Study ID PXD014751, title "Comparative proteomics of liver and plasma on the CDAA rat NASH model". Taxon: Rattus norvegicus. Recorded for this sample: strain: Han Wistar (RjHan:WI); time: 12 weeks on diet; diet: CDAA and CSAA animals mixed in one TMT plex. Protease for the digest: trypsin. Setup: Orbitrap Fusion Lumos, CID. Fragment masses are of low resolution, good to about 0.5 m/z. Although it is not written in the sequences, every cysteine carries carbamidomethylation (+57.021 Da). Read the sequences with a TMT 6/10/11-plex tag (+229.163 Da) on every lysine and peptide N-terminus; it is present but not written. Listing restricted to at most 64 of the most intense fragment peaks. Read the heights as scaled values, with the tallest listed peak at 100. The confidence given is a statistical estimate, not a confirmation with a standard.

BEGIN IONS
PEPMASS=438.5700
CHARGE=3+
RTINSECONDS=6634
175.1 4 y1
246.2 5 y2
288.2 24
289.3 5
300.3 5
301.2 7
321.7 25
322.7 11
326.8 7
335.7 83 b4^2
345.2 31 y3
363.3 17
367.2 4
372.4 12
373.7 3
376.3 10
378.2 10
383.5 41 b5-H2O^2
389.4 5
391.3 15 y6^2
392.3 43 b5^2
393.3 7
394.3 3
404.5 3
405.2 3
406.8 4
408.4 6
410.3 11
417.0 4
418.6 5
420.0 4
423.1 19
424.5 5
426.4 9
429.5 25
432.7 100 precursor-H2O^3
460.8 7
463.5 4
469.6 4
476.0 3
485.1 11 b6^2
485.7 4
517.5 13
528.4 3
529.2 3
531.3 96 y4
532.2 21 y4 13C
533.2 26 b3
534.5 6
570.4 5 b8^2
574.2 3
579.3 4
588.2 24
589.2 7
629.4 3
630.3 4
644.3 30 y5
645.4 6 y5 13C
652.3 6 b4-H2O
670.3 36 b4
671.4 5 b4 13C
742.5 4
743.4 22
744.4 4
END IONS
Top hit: MGDHLWVAR
ID confidence: near certain, 99%
Molecular formula: C56[13C]4H93N16[15N]O14S; Calculated monoisotopic mass: 1312.6913 Da; Error: -2.4 ppm; Bonds covered: 6 of 8; Protein match: Glutamine synthetase (Glul, P09606); Location: 214-222; Taxon: Rattus norvegicus; Residues whose order the peaks leave open: M1-D3